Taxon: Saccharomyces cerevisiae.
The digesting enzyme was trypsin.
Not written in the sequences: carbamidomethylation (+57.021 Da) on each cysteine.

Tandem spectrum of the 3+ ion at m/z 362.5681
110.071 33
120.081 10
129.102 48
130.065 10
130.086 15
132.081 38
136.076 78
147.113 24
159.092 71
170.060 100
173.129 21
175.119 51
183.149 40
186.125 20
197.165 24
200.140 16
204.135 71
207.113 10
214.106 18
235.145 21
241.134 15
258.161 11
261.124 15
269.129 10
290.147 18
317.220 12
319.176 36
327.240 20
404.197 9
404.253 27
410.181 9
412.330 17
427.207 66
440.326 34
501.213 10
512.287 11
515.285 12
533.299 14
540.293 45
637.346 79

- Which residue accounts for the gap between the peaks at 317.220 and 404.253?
  With a residue mass of 87.032, serine (S) matches the gap of 87.033.

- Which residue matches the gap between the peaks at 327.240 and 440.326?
  The gap amounts to 113.086; the matching residue is leucine or isoleucine (L/I) at residue mass 113.084.

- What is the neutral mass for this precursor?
  The value is 1084.682 Da, the product of (m/z − 1.00728) and 3.

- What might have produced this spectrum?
  KVVILESIGK
Conf.: almost certain, 99%

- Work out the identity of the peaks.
  129.102 is y1-18, 130.086 is y1-17, 147.113 is y1, 186.125 is y2-18, 204.135 is y2, 317.220 is y3, 327.240 is b3, 404.253 is y4, 412.330 is a4, 440.326 is b4, 515.285 is y5-18, 533.299 is y5